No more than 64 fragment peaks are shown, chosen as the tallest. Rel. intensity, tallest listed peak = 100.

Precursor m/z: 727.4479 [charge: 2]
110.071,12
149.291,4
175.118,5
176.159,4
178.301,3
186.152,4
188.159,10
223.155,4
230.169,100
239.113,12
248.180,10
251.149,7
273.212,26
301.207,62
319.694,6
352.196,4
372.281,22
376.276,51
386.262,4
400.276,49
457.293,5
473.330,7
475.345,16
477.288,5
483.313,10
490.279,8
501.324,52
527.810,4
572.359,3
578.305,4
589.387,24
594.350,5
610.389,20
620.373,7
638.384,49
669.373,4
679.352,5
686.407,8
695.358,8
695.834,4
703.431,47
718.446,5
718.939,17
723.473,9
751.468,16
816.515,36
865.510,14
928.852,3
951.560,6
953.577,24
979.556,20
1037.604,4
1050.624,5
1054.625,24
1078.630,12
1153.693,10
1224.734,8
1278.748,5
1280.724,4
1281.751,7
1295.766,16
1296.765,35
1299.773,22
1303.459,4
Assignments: 376.276: y(1), 475.345: y(2), 589.387: y(3), 703.431: y(4), 816.515: y(5), 953.577: y(6), 477.288: y(6)^2+, 1054.625: y(7), 527.810: y(7)^2+, 1153.693: y(8), 301.207: b(1), 400.276: b(2), 501.324: b(3), 638.384: b(4), 319.694: b(4)^2+, 751.468: b(5), 865.510: b(6), 979.556: b(7), 490.279: b(7)^2+, 1078.630: b(8), 572.359: y(3)-NH3, 686.407: y(4)-NH3, 1037.604: y(7)-NH3, 483.313: b(3)-H2O, 620.373: b(4)-H2O, 273.212: a(1), 372.281: a(2), 473.330: a(3), 610.389: a(4), 723.473: a(5), 951.560: a(7), 1050.624: a(8), 718.446: prec-H2O^2+, 718.939: prec-NH3^2+, 223.155: int HL-CO, 239.113: int TH, 251.149: int HL, 352.196: int THL, 110.071: immonium H, 230.169: tag ion
Possible identities:
#1 [+229.1629]-AVTHLNNVK[+229.1629] (confidence 99%)
Mods: a TMT 6/10/11-plex tag on the N-terminus and a TMT 6/10/11-plex tag on K9
Formula: C59[13C]8H114N16[15N]2O17
Calculated monoisotopic mass: 1452.8818 Da
Matched intensity: 82%
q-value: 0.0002

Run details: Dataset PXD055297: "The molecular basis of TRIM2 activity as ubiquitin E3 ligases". Species listed for the study: Homo sapiens and Mus musculus. Sample details: method: TMT isobaric labelling, high pH reversed-phase fractionation, nanoLC-MS/MS DDA; fraction: fraction 3. The digest was prepared with trypsin. Fragmentation was done with HCD.